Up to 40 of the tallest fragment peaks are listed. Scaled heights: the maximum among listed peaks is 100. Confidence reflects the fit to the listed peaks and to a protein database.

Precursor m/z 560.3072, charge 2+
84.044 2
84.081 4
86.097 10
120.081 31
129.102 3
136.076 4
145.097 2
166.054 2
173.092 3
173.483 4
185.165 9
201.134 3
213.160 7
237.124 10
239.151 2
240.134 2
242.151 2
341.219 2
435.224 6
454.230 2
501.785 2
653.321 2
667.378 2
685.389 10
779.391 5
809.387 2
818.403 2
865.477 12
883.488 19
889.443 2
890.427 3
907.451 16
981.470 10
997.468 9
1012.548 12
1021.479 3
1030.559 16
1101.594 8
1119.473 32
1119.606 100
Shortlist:
1. VLQKSEPTFA, very high, 99%
Elemental formula: C51H82N12O16; Theoretical neutral mass: 1118.5972 Da; Intensity explained: 75%; Cleavages seen: 5 of 9; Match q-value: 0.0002; Protein match: Receptor-type tyrosine-protein phosphatase S (PTPRS, Q13332); Position in protein: 1249-1258; Taxon: Homo sapiens; Observed mass: 1118.600 Da; Residues the ladder does not order: V1-L2, K4-E6, P7-T8
Fragment assignments: [(237.124, "y2"), (435.224, "y4"), (779.391, "y7"), (907.451, "y8"), (454.230, "y8++"), (213.160, "b2"), (341.219, "b3"), (685.389, "b6"), (883.488, "b8"), (1030.559, "b9"), (889.443, "y8-H2O"), (890.427, "y8-NH3"), (667.378, "b6-H2O"), (865.477, "b8-H2O"), (1012.548, "b9-H2O"), (185.165, "a2"), (1119.606, "p"), (242.151, "internal-LQ"), (84.044, "E-H2O immonium"), (84.081, "K-NH3 immonium"), (86.097, "L/I immonium"), (120.081, "F immonium")]

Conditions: In terms of species, the sample is from Homo sapiens. Recorded for this sample: run type: fraction series; strain: SK-N-MC expressing HLA-A*02:01; material: cells; health: Ewing sarcoma; treatment: untreated; extract: HLA class I peptides (bb7.2 immunoprecipitation); fraction: 4. Prep note: protease digestion skipped. Acquired on Orbitrap Fusion.